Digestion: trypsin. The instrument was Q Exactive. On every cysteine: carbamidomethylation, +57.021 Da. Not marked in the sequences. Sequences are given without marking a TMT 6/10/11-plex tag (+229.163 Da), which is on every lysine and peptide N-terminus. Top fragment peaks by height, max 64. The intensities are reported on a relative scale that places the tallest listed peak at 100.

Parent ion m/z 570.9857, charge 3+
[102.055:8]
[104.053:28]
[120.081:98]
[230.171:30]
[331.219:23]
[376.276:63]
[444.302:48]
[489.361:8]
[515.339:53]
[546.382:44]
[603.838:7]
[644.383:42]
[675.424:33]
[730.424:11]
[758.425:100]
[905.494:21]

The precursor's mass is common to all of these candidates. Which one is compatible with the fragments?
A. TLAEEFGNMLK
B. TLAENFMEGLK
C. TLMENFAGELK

B, peptide TLAENFMEGLK.

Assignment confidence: confident
Marked peaks:
102.055 → Imm-E
104.053 → Imm-M
120.081 → Imm-F
230.171 → cleaved tag
331.219 → b1
376.276 → y1
444.302 → b2
489.361 → y2
515.339 → b3
546.382 → y3
644.383 → b4
675.424 → y4
758.425 → b5
905.494 → b6